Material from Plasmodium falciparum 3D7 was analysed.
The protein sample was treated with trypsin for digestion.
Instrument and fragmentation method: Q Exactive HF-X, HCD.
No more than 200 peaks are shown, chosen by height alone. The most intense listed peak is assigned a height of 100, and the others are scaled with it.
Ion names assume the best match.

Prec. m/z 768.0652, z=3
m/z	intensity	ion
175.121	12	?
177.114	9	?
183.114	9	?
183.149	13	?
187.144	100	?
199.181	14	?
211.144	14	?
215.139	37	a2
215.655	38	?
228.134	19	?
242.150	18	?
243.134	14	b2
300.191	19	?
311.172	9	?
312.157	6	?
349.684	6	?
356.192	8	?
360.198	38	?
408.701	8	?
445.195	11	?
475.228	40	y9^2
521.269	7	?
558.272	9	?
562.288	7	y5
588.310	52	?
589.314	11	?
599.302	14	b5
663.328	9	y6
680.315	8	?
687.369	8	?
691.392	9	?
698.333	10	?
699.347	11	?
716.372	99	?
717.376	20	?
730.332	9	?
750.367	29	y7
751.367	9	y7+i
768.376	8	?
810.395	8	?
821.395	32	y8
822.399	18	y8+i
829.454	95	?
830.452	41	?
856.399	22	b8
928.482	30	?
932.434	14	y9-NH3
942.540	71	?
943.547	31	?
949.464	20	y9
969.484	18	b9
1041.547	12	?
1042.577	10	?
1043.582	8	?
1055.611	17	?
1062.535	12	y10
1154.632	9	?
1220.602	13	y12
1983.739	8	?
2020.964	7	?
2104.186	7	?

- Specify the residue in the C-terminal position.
  That is lysine (K).

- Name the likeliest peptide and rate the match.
  IEENLAADLISALQASTNETAK - 0.99